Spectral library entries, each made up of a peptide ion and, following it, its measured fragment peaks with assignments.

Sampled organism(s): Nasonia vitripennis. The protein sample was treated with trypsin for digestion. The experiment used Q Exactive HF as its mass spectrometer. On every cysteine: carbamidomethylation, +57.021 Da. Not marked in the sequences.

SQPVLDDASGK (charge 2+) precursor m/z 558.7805
[84.045,12] <imm Q-NH3>
[84.081,45] <imm K-NH3>
[86.097,27] <imm L/I>
[105.066,57]
[110.072,49]
[120.081,11]
[129.102,65] <y1-H2O>
[130.086,20] <y1-NH3>
[136.076,15]
[147.113,42] <y1>
[159.113,45]
[169.133,28]
[175.118,11]
[181.060,28]
[187.108,53] <y2-NH3>
[197.128,24]
[199.071,11] <b2-NH3>
[216.098,67] <b2>
[221.128,11]
[258.143,11]
[260.196,14]
[284.124,22]
[285.133,16]
[302.134,56]
[342.171,13]
[373.208,18]
[401.204,25]
[451.234,47] <y9²⁺>
[458.252,11]
[488.284,16]
[592.260,12] <y6>
[599.316,16]
[616.341,29]
[705.340,44] <y7>
[715.409,57]
[804.412,15] <y8>
[814.479,17]
[901.462,100] <y9>
[929.505,32]
[1016.537,29]
Confidence in the match: 0.99

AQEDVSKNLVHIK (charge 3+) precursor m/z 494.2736
[110.071,32] <imm H>
[120.081,53]
[129.102,100] <y1-H2O>
[130.086,24] <y1-NH3>
[136.075,45]
[147.112,42] <y1>
[157.133,12]
[159.076,14]
[159.113,12]
[175.120,21]
[183.076,19] <b2-NH3>
[185.164,23]
[187.108,10]
[199.180,16]
[200.103,24] <b2>
[200.139,11]
[213.159,12]
[215.139,15]
[232.140,12]
[233.164,37]
[260.197,14] <y2>
[397.253,12] <y3>
[502.272,10]
[573.763,12]
[576.838,11] <y10²⁺>
[599.349,13]
[632.351,12] <y11-H2O²⁺>
[641.361,30] <y11²⁺>
[674.360,10]
[686.392,10]
[689.355,12]
[696.874,23] <y12-NH3²⁺>
[710.387,14]
[723.446,10] <y6>
[727.406,22]
[746.362,12]
[760.368,17]
[774.373,26]
[787.442,12]
[986.488,11]
Confidence in the match: 0.99

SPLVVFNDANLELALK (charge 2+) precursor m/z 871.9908
[120.081,16] <imm F>
[129.102,23] <y1-H2O>
[130.086,7] <y1-NH3>
[136.075,18]
[147.112,12] <y1>
[157.097,15] <a2>
[159.091,8]
[175.119,7]
[183.149,11] <internal PL-CO>
[185.092,27] <b2>
[185.164,6] <internal LV-CO>
[211.144,20] <internal PL>
[213.159,7] <internal LV>
[249.160,6]
[251.149,5]
[260.196,8] <y2>
[280.165,14] <b3-H2O>
[298.175,100] <b3>
[310.212,15] <internal PLV>
[331.233,10] <y3>
[369.249,30] <a4>
[379.233,9] <b4-H2O>
[397.244,65] <b4>
[409.281,5] <internal PLVV>
[444.318,14] <y4>
[468.317,10] <a5>
[478.304,5] <b5-H2O>
[496.313,25] <b5>
[573.360,9] <y5>
[586.363,7]
[716.331,7]
[800.494,8] <y7>
[844.392,8]
[853.519,6] <y8-H2O>
[957.475,6]
[986.553,12] <y9>
[1100.594,29] <y10>
[1247.662,64] <y11>
[1346.731,62] <y12>
[1445.798,16] <y13>
Confidence in the match: 0.99

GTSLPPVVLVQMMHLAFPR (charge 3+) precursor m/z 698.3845
[147.112,12]
[159.091,12]
[169.133,10] <internal PV-CO>
[173.128,14] <internal SL-CO>
[175.118,14] <y1>
[183.149,9]
[185.165,9]
[197.127,15] <internal PV>
[201.122,12] <internal SL>
[210.086,27]
[215.138,9]
[228.097,49] <b3-H2O>
[235.107,9]
[246.106,8] <b3>
[272.172,13] <y2>
[294.180,15] <internal PPV>
[295.175,8]
[296.195,8] <internal PVV>
[313.185,13]
[331.195,9]
[341.179,14] <b4-H2O>
[393.249,17] <internal PPVV>
[409.279,8] <internal PVVL>
[419.236,9] <y3>
[490.273,12] <y4>
[506.333,13] <internal PPVVL>
[578.987,37]
[603.357,13] <y5>
[721.395,14] <y12²⁺>
[740.421,17] <y6>
[819.455,24] <y14²⁺>
[867.978,100] <y15²⁺>
[871.452,12] <y7>
[1002.507,15] <y8>
[1003.496,9]
[1047.627,8]
[1130.556,34] <y9>
[1229.622,25] <y10>
[1342.707,21] <y11>
[1441.762,13] <y12>
Confidence in the match: 0.99